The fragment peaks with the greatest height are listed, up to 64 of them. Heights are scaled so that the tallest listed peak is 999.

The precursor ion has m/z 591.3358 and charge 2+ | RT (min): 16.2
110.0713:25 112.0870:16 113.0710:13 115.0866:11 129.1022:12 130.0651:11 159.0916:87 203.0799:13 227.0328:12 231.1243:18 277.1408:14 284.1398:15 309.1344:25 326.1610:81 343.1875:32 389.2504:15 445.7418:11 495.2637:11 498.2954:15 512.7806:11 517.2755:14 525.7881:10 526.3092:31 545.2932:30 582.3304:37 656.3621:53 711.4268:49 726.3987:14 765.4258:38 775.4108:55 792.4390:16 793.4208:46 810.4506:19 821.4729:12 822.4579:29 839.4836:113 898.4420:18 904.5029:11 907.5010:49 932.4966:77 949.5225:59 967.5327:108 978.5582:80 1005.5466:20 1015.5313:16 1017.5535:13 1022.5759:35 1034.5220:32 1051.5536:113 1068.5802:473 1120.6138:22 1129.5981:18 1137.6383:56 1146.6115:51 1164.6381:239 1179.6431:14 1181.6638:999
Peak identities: y3 = 389.2504 | y4 = 526.3092 | y6 = 711.4268 | y7 = 839.4836 | y8 2+ = 498.2954 | b2 = 343.1875 | b5 = 656.3621 | b6 = 793.4208 | b7 = 949.5225 | b8 2+ = 525.7881 | y7-H2O = 821.4729 | y7-NH3 = 822.4579 | y8-NH3 = 978.5582 | b2-NH3 = 326.1610 | b6-H2O = 775.4108 | b7-NH3 = 932.4966 | b8-NH3 2+ = 517.2755 | a6 = 765.4258 | precursor-H2O 2+ = 582.3304 | precursor = 1181.6638 | imm H = 110.0713 | imm R-NH3 = 112.0870 | imm W = 159.0916
Ranked matches:
- WRQGKHRTL	99%
PTMs: none; Formula: C52H84N20O12; Precursor error: -0.6 ppm; Share of listed intensity explained: 56%; Cleavages seen: 7 of 8; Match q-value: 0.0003; Protein's organism: Homo sapiens; Precursor neutral mass: 1180.657 Da; Residues the ladder does not order: G4-K5

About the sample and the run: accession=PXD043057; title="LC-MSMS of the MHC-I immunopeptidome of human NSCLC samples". The sample under study is from Homo sapiens. Sample details: material: lung tumor tissue; clinical group: non-small cell lung carcinoma; extract: MHC class I immunoprecipitation (W6/32), eluted peptides. The experiment did not involve protease digestion of the sample. Instrument: orbitrap.